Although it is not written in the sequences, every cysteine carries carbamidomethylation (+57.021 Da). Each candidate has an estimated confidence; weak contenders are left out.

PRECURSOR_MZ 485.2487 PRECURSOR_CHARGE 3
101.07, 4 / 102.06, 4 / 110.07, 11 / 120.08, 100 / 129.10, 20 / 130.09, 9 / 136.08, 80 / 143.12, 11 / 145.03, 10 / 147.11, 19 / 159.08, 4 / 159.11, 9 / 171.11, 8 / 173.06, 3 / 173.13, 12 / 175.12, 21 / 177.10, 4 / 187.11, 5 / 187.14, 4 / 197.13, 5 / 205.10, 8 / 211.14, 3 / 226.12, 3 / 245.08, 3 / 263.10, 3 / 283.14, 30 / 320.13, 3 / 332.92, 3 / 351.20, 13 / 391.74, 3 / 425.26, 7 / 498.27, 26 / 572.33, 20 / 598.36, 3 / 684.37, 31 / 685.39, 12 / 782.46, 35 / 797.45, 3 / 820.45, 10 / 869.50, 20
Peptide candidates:
1. VADENQISVFGFK	very strong, 99%
Modifications: none; Chemical formula: C66H100N16O21; Calculated monoisotopic mass: 1452.7249 Da; Precursor error: -0.4 ppm; Matched intensity: 42%; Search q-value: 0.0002; From protein: 40S ribosomal protein S24 (Tb10.6k15.3340, Q38AM9); Order taken from the database: V1-A2, D3-Q6, S8-V9, G11-F12
Assignments:
imm. Q	101.07
imm. E	102.06
imm. F	120.08
y1-H2O	129.10
y1-NH3	130.09
a2	143.12
y1	147.11
b2	171.11
y3	351.20
y4	498.27
y6	684.37
y7	797.45

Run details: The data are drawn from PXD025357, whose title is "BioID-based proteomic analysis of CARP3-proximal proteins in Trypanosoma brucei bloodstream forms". Sample origin: Trypanosoma brucei. Sample conditions: material: cells; time: bloodstream form. Proteins were proteolysed with trypsin. Source instrument: Q Exactive. Peaks come from MaxQuant's processed lists, in which most multiply charged fragments are given as 1+.